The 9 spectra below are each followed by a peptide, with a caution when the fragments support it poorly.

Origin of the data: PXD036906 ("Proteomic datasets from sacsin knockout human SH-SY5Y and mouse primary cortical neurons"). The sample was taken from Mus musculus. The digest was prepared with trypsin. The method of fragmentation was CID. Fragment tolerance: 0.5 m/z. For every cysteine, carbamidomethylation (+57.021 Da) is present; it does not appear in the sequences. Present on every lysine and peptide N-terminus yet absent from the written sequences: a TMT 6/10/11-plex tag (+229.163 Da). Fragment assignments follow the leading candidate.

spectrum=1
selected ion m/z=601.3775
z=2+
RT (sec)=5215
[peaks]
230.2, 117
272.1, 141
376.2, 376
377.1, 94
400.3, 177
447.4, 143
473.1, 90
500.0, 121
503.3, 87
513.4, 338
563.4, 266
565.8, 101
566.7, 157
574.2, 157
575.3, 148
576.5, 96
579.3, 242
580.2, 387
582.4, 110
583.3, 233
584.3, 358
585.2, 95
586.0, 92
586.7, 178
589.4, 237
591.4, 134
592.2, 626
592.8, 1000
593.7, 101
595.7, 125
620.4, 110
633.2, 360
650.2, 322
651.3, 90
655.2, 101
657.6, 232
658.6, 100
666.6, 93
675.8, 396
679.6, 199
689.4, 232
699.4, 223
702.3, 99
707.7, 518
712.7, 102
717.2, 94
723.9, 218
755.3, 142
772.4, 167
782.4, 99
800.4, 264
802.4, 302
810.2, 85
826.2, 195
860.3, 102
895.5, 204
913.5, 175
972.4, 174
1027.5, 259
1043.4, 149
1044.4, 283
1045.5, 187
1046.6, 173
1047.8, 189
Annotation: 503.3 y4+; 689.4 y6+ +SV; 802.4 y7+ +L; 400.3 b2+ +GL; 513.4 b3+ +L; 699.4 b5+ +SV; 800.4 b6+ +T; 913.5 b7+ +L; 1027.5 b8+ +N; 272.1 y2-NH3+; 782.4 b6-H2O+; 895.5 b7-H2O+; 592.2 precursor-H2O++
Best hit: GLLSVTLNR, highly likely
Explained intensity: 24%; Bonds covered: 6 of 8; Order not shown by the fragments: G1-L2, S4-V5

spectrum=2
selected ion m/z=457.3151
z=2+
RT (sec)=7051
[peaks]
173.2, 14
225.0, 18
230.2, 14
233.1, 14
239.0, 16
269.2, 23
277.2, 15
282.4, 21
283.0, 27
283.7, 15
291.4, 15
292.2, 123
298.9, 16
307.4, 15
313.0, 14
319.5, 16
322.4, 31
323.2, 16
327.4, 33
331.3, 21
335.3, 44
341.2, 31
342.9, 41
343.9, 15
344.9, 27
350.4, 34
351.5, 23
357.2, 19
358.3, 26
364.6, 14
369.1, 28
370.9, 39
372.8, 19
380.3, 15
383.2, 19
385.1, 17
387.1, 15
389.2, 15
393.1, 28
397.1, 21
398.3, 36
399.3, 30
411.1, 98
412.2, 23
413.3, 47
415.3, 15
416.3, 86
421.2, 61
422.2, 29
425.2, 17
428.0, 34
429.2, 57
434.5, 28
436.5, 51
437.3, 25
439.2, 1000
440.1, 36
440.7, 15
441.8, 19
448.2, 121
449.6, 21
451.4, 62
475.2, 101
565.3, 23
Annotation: none made
Best hit: no confident match

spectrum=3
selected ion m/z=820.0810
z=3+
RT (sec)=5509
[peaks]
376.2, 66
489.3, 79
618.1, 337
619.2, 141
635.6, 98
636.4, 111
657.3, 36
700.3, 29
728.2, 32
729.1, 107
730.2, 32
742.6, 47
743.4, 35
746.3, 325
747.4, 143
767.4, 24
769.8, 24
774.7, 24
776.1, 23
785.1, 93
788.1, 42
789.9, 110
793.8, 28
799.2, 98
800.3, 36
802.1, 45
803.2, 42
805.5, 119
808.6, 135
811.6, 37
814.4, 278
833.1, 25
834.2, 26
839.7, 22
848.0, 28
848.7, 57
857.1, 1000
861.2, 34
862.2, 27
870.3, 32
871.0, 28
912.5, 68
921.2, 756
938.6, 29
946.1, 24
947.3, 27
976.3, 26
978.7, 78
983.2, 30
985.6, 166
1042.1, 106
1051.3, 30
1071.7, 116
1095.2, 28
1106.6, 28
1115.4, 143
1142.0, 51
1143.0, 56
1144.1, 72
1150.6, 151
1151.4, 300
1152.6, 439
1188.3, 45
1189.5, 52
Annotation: none made
Best hit: unidentified

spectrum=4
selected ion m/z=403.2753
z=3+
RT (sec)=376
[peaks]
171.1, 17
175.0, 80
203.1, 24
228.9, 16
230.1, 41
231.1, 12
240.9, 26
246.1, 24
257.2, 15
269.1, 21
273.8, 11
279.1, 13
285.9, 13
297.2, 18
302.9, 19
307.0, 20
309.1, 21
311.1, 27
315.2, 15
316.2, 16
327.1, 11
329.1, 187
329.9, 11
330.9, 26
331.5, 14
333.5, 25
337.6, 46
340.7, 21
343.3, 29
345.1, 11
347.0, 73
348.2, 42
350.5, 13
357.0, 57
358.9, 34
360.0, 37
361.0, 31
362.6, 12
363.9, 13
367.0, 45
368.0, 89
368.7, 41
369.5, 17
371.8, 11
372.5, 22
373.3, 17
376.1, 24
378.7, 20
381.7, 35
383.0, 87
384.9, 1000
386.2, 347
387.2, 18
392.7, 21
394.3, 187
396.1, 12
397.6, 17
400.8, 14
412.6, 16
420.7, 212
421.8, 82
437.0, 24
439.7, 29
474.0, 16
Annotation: none made
Best hit: unknown

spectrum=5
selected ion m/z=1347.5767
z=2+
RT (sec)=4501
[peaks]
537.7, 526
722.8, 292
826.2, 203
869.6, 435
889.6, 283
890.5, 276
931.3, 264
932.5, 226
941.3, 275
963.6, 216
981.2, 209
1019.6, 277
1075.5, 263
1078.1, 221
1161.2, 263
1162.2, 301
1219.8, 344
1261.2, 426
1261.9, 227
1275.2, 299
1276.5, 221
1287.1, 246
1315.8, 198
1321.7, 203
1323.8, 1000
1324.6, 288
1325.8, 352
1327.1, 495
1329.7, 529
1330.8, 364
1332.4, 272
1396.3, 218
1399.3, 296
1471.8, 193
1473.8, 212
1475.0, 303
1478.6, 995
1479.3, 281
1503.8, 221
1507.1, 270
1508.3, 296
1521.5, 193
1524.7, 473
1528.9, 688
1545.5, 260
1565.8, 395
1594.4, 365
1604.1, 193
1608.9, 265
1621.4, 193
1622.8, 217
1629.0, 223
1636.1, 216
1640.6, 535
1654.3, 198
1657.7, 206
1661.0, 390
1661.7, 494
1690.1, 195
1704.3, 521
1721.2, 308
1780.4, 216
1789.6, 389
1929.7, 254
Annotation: none made
Best hit: unknown

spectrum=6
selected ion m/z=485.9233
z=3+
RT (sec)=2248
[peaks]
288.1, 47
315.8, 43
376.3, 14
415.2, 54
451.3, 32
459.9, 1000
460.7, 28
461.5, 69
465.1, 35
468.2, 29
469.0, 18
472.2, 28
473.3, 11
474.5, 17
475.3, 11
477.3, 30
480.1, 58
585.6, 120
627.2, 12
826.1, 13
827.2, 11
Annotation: none made
Best hit: no peptide assigned

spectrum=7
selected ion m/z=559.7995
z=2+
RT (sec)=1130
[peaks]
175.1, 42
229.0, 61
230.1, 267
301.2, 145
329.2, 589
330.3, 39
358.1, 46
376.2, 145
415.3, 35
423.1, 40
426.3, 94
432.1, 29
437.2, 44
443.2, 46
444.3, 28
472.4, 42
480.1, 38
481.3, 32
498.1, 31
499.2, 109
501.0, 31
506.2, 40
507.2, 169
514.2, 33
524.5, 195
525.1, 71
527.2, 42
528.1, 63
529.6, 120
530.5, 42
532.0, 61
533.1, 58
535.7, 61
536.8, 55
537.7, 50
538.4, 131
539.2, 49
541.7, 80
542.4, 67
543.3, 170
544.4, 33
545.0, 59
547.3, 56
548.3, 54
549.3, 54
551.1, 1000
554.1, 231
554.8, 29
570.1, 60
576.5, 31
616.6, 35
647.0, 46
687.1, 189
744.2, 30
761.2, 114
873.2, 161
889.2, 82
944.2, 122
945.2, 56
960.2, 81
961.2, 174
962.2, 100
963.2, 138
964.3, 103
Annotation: 175.1 y1+ +R; 432.1 y3+ +WA; 647.0 y6+ +GSA; 761.2 y7+ +N; 358.1 b1+ +Q; 687.1 b5+; 873.2 b6+ +W; 944.2 b7+ +A; 229.0 y2-NH3+; 744.2 y7-NH3+; 501.0 a3+; 945.2 b7+ iso1
Best hit: QNGSAWAR, highly likely
Explained intensity: 14%; Bonds covered: 5 of 7; Order not shown by the fragments: G3-A5

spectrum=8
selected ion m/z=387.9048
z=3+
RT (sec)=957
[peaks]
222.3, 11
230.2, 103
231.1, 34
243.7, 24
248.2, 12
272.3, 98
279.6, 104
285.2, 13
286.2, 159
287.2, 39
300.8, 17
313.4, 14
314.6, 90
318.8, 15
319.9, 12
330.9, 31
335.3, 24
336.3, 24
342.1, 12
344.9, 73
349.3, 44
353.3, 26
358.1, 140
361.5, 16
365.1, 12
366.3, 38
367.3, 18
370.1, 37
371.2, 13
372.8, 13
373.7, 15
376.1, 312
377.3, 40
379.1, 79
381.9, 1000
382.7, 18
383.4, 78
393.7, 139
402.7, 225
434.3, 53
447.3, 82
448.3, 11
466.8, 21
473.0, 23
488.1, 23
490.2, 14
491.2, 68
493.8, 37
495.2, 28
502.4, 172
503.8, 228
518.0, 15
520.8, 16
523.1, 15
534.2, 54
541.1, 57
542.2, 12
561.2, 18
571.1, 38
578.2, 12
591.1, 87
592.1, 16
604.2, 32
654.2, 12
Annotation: 376.1 y1+ +K; 447.3 y2+ +A; 402.7 y7++; 279.6 b5++; 393.7 b8++ or y7-H2O++; 381.9 precursor-H2O+++; 377.3 y1+ iso1; 448.3 y2+ iso1
Best hit: GAAGATGAK, about even

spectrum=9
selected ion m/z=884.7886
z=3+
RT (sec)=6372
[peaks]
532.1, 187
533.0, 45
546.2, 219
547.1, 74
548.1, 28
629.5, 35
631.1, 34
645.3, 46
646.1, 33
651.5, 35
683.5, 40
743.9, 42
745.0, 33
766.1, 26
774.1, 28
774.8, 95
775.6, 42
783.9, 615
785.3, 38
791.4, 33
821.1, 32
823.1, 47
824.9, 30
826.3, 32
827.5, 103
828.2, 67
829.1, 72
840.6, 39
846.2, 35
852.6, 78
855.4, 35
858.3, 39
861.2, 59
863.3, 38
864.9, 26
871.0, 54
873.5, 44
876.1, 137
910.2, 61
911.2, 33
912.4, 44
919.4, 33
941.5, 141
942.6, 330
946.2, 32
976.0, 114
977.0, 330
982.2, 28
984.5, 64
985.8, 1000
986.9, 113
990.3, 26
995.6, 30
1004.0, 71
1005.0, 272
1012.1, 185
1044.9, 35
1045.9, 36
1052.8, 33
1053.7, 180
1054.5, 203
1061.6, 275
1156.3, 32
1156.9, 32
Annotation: none made
Best hit: unknown